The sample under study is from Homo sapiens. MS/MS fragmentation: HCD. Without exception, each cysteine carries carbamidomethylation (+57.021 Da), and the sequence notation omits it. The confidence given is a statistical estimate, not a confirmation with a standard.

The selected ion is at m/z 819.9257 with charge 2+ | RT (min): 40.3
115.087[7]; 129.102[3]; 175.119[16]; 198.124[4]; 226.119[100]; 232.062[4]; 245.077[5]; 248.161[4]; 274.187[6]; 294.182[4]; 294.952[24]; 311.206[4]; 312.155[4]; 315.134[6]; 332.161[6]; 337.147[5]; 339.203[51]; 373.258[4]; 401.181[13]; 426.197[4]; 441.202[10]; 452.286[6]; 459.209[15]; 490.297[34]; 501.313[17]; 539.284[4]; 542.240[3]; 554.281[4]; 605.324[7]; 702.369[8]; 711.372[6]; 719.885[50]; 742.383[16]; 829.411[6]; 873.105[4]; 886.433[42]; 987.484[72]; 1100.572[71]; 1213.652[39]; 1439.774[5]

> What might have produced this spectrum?
* AEPQIITGSHDTTIR, confident

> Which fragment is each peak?
175.119: y1; 490.297: y4; 605.324: y5; 742.383: y6; 829.411: y7; 886.433: y8; 987.484: y9; 1100.572: y10; 1213.652: y11; 719.885: y13^2+; 426.197: b4; 539.284: b5; 711.372: y13-NH3^2+; 198.124: internal PQ-CO; 226.119: internal PQ; 339.203: internal PQI; 452.286: internal PQII

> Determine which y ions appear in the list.
y1, y4, y5, y6, y7, y8, y9, y10, y11 and y13.

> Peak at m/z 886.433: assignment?
Assignment for m/z 886.433: y8, i.e. the last 8 residues (GSHDTTIR), charge 1+.

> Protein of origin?
Pleiotropic regulator 1 (PLRG1, O43660), residues 341 to 355.

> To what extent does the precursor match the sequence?
Taking 819.9259 as the calculated m/z, the error equals -0.3 ppm.